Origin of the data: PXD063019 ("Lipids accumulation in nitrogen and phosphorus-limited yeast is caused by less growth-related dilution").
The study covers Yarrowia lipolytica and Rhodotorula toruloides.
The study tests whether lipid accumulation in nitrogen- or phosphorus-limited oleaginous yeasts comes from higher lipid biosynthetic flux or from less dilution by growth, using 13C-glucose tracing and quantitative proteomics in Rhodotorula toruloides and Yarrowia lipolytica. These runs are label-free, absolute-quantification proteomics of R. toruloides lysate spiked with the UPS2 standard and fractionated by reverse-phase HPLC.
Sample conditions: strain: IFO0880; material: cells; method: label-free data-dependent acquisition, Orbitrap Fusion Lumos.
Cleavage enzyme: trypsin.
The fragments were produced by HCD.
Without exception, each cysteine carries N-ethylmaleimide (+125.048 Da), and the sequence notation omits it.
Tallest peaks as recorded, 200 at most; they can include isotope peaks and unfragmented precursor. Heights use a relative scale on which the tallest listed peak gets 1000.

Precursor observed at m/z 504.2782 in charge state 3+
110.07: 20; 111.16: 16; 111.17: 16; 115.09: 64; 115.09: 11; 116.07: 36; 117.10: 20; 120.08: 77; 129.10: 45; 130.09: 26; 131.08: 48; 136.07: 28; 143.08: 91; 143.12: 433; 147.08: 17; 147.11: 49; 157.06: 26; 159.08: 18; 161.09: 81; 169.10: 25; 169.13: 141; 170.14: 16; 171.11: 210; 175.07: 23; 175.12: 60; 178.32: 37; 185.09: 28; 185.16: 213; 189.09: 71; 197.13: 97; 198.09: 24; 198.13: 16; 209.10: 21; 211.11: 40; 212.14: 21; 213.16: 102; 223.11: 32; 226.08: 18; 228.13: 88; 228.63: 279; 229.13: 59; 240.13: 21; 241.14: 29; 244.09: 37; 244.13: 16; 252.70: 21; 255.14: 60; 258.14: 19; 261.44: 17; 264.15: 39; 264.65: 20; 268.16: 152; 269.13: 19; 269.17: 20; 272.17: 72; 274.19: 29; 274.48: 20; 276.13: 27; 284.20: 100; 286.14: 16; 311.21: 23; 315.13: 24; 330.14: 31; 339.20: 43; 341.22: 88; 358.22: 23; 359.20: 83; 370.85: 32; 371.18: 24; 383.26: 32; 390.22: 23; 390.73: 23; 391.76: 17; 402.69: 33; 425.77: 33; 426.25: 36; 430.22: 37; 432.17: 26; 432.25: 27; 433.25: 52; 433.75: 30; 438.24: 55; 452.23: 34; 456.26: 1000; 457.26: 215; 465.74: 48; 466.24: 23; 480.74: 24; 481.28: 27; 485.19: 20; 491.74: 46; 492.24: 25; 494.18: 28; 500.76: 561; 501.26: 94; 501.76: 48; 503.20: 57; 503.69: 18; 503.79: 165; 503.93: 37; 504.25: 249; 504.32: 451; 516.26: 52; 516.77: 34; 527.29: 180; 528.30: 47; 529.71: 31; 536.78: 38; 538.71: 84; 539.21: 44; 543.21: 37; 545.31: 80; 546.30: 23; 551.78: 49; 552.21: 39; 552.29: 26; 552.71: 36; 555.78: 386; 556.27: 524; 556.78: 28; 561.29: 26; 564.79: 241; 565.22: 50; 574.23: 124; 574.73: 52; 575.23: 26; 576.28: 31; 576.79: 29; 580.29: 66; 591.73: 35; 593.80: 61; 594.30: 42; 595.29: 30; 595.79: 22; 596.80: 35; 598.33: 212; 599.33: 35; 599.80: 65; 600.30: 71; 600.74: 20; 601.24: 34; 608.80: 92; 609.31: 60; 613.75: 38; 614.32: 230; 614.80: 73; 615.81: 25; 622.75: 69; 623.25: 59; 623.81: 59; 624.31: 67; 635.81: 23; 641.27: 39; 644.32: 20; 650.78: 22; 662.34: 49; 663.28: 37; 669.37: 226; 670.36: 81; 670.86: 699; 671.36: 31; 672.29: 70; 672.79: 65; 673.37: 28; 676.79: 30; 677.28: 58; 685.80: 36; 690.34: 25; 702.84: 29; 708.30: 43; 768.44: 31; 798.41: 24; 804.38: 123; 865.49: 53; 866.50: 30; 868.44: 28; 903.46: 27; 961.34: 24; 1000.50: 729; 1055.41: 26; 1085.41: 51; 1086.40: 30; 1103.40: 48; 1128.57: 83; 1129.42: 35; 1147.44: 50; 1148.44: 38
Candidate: AVLVQPVNEEERK
Posterior probability: 99%
Molecular formula: C65H111N19O22; Calculated monoisotopic mass: 1509.8151 Da; Error: -1.5 ppm; Matched intensity: 40%; Bonds covered: 10 of 12; Neutral mass: 1509.813 Da
Fragment matches: 147.11 = y1, 432.25 = y3, 561.29 = y4, 690.34 = y5, 804.38 = y6, 402.69 = y6^2+, 903.46 = y7, 452.23 = y7^2+, 1000.50 = y8, 500.76 = y8^2+, 1128.57 = y9, 564.79 = y9^2+, 614.32 = y10^2+, 670.86 = y11^2+, 171.11 = b2, 284.20 = b3, 383.26 = b4, 129.10 = y1-18, 130.09 = y1-17, 555.78 = y9-18^2+, 556.27 = y9-17^2+, 662.34 = y11-17^2+, 143.12 = a2, 169.13 = int(PV-28), 185.16 = int(VL-28), 197.13 = int(PV), 213.16 = int(VL), 226.08 = int(NE-18), 228.13 = int(VQ), 244.09 = int(NE), 341.22 = int(LVQ), 170.14 = int(PV-28) 13C, 198.13 = int(PV) 13C, 501.26 = y8^2+ 13C, 501.76 = y8^2+ 13C2, 556.78 = y9-17^2+ 13C, 671.36 = y11^2+ 13C